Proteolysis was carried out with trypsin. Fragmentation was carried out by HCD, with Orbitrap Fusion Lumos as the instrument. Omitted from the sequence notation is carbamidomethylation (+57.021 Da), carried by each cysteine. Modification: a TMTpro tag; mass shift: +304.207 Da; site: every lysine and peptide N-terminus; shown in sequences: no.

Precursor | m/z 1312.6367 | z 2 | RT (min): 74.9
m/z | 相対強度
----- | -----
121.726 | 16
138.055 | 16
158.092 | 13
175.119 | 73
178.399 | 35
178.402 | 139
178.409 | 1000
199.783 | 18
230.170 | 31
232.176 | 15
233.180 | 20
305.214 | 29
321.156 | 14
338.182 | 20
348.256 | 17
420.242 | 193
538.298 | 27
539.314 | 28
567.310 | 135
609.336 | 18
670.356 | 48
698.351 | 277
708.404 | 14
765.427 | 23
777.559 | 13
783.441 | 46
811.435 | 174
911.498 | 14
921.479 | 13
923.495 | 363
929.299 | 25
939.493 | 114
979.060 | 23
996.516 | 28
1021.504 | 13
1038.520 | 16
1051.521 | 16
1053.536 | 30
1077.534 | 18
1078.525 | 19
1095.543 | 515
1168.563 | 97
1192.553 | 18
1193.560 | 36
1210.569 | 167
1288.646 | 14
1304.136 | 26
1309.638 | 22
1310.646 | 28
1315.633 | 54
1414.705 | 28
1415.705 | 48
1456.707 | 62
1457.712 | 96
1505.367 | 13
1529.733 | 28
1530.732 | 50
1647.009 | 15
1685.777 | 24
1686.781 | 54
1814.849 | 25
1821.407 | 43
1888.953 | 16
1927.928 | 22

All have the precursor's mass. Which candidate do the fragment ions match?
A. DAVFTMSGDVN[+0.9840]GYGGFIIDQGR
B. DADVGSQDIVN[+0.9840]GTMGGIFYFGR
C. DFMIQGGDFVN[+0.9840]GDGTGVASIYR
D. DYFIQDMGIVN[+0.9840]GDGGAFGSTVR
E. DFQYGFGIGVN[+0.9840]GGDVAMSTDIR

DFMIQGGDFVN[+0.9840]GDGTGVASIYR, listed as C. Ion types: b and y; matched: 2 for A, 2 for B, 24 for C, 3 for D and 3 for E.

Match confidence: 99%
Marked peaks: 175.119 -> y1+, 338.182 -> y2+, 538.298 -> y4+, 609.336 -> y5+, 708.404 -> y6+, 765.427 -> y7+, 923.495 -> y9+, 1038.520 -> y10+, 1095.543 -> y11+, 1210.569 -> y12+, 1309.638 -> y13+, 1456.707 -> y14+, 1685.777 -> y17+, 420.242 -> b1+, 567.310 -> b2+, 698.351 -> b3+, 811.435 -> b4+, 939.493 -> b5+, 996.516 -> b6+, 1053.536 -> b7+, 1168.563 -> b8+, 1315.633 -> b9+, 1414.705 -> b10+, 1529.733 -> b11+, 158.092 -> y1-NH3+, 321.156 -> y2-NH3+, 1021.504 -> y10-NH3+, 1077.534 -> y11-H2O+, 1078.525 -> y11-NH3+, 1192.553 -> y12-H2O+, 921.479 -> b5-H2O+, 539.314 -> a2+, 670.356 -> a3+, 783.441 -> a4+, 911.498 -> a5+, 305.214 -> cleaved tag, 1310.646 -> y13+ 13C, 1415.705 -> b10+ 13C, 1457.712 -> y14+ 13C, 1530.732 -> b11+ 13C